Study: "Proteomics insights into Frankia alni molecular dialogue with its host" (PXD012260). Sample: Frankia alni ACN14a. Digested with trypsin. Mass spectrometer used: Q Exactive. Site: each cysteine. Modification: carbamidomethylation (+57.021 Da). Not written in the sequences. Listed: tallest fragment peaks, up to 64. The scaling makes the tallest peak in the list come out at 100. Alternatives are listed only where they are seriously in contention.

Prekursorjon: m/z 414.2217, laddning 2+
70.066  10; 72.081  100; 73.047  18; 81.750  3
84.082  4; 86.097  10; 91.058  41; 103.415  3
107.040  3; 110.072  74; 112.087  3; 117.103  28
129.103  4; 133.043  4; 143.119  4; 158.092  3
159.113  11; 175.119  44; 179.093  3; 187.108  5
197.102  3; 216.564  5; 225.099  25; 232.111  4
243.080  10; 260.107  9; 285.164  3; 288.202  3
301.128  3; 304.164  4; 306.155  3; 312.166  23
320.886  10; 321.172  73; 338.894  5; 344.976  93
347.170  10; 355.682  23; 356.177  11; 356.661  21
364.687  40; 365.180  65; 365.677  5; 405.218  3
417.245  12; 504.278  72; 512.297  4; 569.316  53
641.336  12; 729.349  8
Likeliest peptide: VSHSIER
Match probability: 99%
Elemental formula: C34H58N12O12
Monoisotopic mass: 826.4297 Da
Error: -1.0 ppm
Share of listed intensity explained: 56%
Cleavages seen: 6 of 6
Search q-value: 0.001
From protein: Branched-chain amino acid ABC transporter, ATP-binding protein (FRAAL1484, Q0RQN3)
Taxon: Frankia alni
Measured neutral mass: 826.429 Da
Residues whose order the peaks leave open: none
What each peak is:
70.066  10 ?; 72.081  100 V immonium; 73.047  18 ?; 81.750  3 ?
84.082  4 ?; 86.097  10 L/I immonium; 91.058  41 ?; 103.415  3 ?
107.040  3 ?; 110.072  74 H immonium; 112.087  3 R-NH3 immonium; 117.103  28 ?
129.103  4 ?; 133.043  4 ?; 143.119  4 ?; 158.092  3 y1-NH3
159.113  11 a2; 175.119  44 y1; 179.093  3 ?; 187.108  5 b2
197.102  3 internal SH-CO; 216.564  5 ?; 225.099  25 internal SH; 232.111  4 ?
243.080  10 ?; 260.107  9 ?; 285.164  3 ?; 288.202  3 ?
301.128  3 ?; 304.164  4 y2; 306.155  3 b3-H2O; 312.166  23 y5-H2O^2
320.886  10 ?; 321.172  73 y5^2; 338.894  5 ?; 344.976  93 ?
347.170  10 ?; 355.682  23 y6-H2O^2; 356.177  11 y6-NH3^2; 356.661  21 ?
364.687  40 y6^2; 365.180  65 ?; 365.677  5 ?; 405.218  3 precursor-H2O^2
417.245  12 y3; 504.278  72 y4; 512.297  4 ?; 569.316  53 ?
641.336  12 y5; 729.349  8 ?